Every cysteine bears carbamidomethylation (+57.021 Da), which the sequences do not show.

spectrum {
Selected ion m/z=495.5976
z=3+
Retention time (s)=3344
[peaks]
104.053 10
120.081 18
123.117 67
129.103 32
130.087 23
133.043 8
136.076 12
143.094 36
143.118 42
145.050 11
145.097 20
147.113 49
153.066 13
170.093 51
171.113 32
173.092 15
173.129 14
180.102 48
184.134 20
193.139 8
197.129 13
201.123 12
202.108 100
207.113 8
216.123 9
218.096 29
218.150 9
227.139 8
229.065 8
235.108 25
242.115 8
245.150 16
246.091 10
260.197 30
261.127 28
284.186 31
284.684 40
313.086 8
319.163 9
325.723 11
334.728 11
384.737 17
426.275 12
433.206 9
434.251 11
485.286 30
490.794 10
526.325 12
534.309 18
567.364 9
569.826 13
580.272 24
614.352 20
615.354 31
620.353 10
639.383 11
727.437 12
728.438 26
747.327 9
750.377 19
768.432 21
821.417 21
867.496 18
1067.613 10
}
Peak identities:
| m/z | ion |
|---|---|
| 104.053 | imm. M |
| 129.103 | y1-H2O |
| 130.087 | y1-NH3 |
| 147.113 | y1 |
| 218.096 | a2 |
| 229.065 | b2-NH3 |
| 246.091 | b2 |
| 260.197 | y2 |
| 434.251 | y7(2+) |
| 490.794 | y8(2+) |
| 534.309 | y9(2+) |
| 569.826 | y10(2+) |
| 620.353 | y11(2+) |
| 639.383 | y5 |
| 768.432 | y6 |
| 867.496 | y7 |
| 1067.613 | y9 |
Candidates:
#1 NMTASLVEHELIK [0.99]
Mods: none
Formula: C64H109N17O21S
Calculated monoisotopic mass: 1483.7705 Da
Backbone bonds with an ion: 9 of 12
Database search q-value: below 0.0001
Order taken from the database: N1-M2, H9-L11

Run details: Enzymatic digestion was performed using trypsin. For these measurements the instrument was Q Exactive HF-X and fragmentation was done by HCD.